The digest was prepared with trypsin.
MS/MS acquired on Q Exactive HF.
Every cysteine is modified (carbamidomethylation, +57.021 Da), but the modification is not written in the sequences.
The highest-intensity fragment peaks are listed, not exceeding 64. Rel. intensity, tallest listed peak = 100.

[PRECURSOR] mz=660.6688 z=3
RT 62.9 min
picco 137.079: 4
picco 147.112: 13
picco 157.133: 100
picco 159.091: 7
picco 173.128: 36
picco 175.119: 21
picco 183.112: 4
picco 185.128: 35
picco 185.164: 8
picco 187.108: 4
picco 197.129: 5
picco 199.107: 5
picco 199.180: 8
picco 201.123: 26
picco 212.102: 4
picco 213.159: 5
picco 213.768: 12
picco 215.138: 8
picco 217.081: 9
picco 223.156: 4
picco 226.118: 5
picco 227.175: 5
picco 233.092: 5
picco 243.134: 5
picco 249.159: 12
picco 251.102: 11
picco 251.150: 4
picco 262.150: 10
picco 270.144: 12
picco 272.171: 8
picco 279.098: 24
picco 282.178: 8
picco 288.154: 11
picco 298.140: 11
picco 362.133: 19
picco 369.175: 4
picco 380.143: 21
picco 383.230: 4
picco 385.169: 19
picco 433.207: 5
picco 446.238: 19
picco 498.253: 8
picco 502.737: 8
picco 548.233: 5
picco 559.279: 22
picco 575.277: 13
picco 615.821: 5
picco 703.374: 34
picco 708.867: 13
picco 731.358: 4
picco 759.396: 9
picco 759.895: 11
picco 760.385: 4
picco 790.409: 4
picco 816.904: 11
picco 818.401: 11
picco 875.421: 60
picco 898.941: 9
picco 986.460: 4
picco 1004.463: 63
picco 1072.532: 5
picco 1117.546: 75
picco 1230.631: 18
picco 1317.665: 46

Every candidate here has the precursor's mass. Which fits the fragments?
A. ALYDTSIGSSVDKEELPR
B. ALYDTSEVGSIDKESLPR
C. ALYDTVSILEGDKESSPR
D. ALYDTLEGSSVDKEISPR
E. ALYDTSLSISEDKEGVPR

Choice C, ALYDTVSILEGDKESSPR. Compare the matched b and y ions: 6 for A, 6 for B, 18 for C, 6 for D and 6 for E.

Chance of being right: 99%
Fragment ions: a2 (157.133), internal-TV-CO (173.128), y1 (175.119), internal-TV-H2O (183.112), b2 (185.128), internal-VS (187.108), internal-IL-CO (199.180), internal-TV (201.123), internal-LE-CO (215.138), internal-DT (217.081), internal-IL (227.175), internal-LE (243.134), internal-YD-CO (251.102), internal-TVS-H2O (270.144), y2 (272.171), internal-YD (279.098), internal-TVS (288.154), internal-YDT-H2O (362.133), internal-YDT (380.143), y4 (446.238), y9²⁺ (502.737), y10²⁺ (559.279), y5 (575.277), y11²⁺ (615.821), y6 (703.374), y13²⁺ (708.867), y14²⁺ (759.396), y14²⁺+i (759.895), y15²⁺ (816.904), y7 (818.401), y8 (875.421), y9-H2O (986.460), y9 (1004.463), y10 (1117.546), y11 (1230.631), y12 (1317.665)